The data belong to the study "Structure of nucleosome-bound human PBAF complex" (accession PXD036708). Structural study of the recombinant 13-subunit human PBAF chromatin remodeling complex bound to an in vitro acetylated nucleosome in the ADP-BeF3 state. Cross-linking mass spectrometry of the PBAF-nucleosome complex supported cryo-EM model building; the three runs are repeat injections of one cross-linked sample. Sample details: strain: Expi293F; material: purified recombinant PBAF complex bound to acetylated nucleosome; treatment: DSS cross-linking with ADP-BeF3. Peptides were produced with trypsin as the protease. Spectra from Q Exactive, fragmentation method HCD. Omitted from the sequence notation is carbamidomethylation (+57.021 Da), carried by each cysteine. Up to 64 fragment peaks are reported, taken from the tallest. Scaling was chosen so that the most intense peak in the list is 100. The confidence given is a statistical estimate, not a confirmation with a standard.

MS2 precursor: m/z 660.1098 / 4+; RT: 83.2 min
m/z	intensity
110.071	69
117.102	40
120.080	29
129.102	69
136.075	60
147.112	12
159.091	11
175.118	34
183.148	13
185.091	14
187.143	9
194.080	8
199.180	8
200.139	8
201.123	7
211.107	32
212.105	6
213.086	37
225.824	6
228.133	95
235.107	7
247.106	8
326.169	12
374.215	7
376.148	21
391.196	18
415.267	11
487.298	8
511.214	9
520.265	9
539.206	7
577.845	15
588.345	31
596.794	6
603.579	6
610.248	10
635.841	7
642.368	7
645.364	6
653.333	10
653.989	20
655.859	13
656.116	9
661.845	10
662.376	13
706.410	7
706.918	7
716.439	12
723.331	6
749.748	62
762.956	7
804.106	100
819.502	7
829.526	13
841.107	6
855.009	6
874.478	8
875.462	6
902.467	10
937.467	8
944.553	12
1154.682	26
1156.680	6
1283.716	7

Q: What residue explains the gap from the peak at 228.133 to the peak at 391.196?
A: Delta = 163.063; match: tyrosine (Y) (residue mass 163.063).

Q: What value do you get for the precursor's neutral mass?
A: 2636.410 Da = 4 × (m/z − 1.00728).

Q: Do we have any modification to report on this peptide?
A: Modifications to report: none.

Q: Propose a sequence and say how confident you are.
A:
1) VQYPDYYAIIKEPIDLKTIAQR, firm

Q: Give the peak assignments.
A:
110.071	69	n/a
117.102	40	n/a
120.080	29	n/a
129.102	69	n/a
136.075	60	imm Y
147.112	12	n/a
159.091	11	n/a
175.118	34	y1
183.148	13	n/a
185.091	14	internal PD-CO
187.143	9	n/a
194.080	8	n/a
199.180	8	n/a
200.139	8	a2
201.123	7	n/a
211.107	32	b2-NH3
212.105	6	n/a
213.086	37	internal PD
225.824	6	n/a
228.133	95	b2
235.107	7	internal YA
247.106	8	n/a
326.169	12	internal PID
374.215	7	y3
376.148	21	internal YPD
391.196	18	b3
415.267	11	y7²⁺
487.298	8	y4
511.214	9	n/a
520.265	9	n/a
539.206	7	n/a
577.845	15	y10²⁺
588.345	31	y5
596.794	6	n/a
603.579	6	n/a
610.248	10	internal PDYYA
635.841	7	n/a
642.368	7	y11²⁺
645.364	6	n/a
653.333	10	n/a
653.989	20	n/a
655.859	13	parent-NH3⁴⁺
656.116	9	parent-NH3⁴⁺ iso1
661.845	10	n/a
662.376	13	n/a
706.410	7	y12²⁺
706.918	7	y12²⁺ iso1
716.439	12	y6
723.331	6	internal PDYYAI
749.748	62	y19³⁺
762.956	7	y13²⁺
804.106	100	y20³⁺
819.502	7	y14²⁺
829.526	13	y7
841.107	6	n/a
855.009	6	y15²⁺
874.478	8	n/a
875.462	6	n/a
902.467	10	n/a
937.467	8	n/a
944.553	12	y8
1154.682	26	y10
1156.680	6	n/a
1283.716	7	y11

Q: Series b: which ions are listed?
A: b2 and b3.

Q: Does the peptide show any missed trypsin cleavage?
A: 2; cleavage was missed after K11 and K17.